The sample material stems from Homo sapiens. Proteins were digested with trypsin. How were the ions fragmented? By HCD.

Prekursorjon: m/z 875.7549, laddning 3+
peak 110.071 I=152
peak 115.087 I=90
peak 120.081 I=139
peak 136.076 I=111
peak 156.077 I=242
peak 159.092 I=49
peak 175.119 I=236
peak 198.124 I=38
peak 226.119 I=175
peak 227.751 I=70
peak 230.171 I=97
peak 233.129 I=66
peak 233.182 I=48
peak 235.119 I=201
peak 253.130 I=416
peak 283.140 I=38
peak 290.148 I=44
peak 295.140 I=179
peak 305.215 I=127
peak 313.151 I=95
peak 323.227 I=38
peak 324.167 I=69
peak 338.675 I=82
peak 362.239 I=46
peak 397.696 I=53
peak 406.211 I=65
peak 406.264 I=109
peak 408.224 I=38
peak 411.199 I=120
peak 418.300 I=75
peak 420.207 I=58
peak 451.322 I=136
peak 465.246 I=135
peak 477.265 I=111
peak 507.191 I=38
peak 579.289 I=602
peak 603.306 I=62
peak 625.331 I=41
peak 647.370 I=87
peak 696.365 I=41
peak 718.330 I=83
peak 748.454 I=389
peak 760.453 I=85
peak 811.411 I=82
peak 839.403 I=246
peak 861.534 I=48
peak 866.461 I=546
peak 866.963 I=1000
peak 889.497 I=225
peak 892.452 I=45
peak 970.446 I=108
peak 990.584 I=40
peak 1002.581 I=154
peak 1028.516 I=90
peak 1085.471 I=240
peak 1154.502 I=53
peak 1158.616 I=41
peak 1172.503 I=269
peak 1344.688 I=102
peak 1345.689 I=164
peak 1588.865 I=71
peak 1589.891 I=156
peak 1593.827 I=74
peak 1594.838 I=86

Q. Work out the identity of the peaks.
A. y1 +H (156.077) | y2 +P (253.130) | y3 +A (324.167) | y4 +S (411.199) | y6 +TI (625.331) | y7 +A (696.365) | y10 +GFQ (1028.516) | b1 +(tmtpro)-C(cam) (465.246) | b2 +N (579.289) | b4 +PY (839.403) | b5 +M (970.446) | b6 +D (1085.471) | b7 +S (1172.503) | y2-H2O (235.119) | b7-H2O (1154.502) | a4 (811.411) | int. SPQ-H2O (295.140) | int. SPQ (313.151) | int. PYMD (507.191) | imm H (110.071) | imm F (120.081) | imm Y (136.076) | tag ion (305.215)

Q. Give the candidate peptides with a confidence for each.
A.
* (tmtpro)-C(cam)NPYMDSPQSIGFQATISAPH [0.99]

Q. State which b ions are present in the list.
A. b1, b2, b4, b5, b6 and b7.

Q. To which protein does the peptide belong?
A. Protein-L-isoaspartate(D-aspartate) O-methyltransferase (PCMT1, P22061), residues 43 to 63.